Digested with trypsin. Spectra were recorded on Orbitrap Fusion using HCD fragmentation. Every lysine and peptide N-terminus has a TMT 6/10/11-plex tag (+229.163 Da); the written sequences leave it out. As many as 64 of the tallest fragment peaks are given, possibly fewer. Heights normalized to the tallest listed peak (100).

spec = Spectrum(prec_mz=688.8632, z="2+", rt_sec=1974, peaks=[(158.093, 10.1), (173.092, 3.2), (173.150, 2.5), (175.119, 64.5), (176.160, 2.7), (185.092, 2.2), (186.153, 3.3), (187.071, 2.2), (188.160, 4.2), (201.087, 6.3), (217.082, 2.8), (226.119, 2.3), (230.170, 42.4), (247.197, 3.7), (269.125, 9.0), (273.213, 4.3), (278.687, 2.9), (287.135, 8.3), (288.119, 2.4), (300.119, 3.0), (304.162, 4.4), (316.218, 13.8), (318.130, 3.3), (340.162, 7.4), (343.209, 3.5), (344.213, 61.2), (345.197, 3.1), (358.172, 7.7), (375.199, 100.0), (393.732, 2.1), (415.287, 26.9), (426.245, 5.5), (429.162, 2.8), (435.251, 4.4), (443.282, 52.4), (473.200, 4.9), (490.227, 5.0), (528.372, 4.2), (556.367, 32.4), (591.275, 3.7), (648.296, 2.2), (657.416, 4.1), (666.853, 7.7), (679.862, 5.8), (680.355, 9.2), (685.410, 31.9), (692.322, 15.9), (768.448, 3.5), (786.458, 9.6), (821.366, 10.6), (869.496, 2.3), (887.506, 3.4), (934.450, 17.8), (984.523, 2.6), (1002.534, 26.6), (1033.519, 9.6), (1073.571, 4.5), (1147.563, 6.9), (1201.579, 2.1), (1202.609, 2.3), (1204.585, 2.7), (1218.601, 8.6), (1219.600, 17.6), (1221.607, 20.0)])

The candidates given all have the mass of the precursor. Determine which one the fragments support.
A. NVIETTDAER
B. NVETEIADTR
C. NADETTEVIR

A.

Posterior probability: 0.99
Peak labels:
158.093,y1-NH3
173.092,internal AE-CO
175.119,y1
187.071,internal DA
201.087,internal AE
217.082,internal TD
230.170,intact tag
287.135,y2-NH3
288.119,internal TDA
300.119,internal TTD-H2O
304.162,y2
316.218,a1
318.130,internal TTD
344.213,b1
358.172,y3-NH3
375.199,y3
415.287,a2
443.282,b2
473.200,y4-NH3
490.227,y4
528.372,a3
556.367,b3
591.275,y5
657.416,a4
679.862,p-H2O++
680.355,p-NH3++
685.410,b4
692.322,y6
768.448,b5-H2O
786.458,b5
821.366,y7
869.496,b6-H2O
887.506,b6
934.450,y8
984.523,b7-H2O
1002.534,b7
1033.519,y9
1073.571,b8
1202.609,b9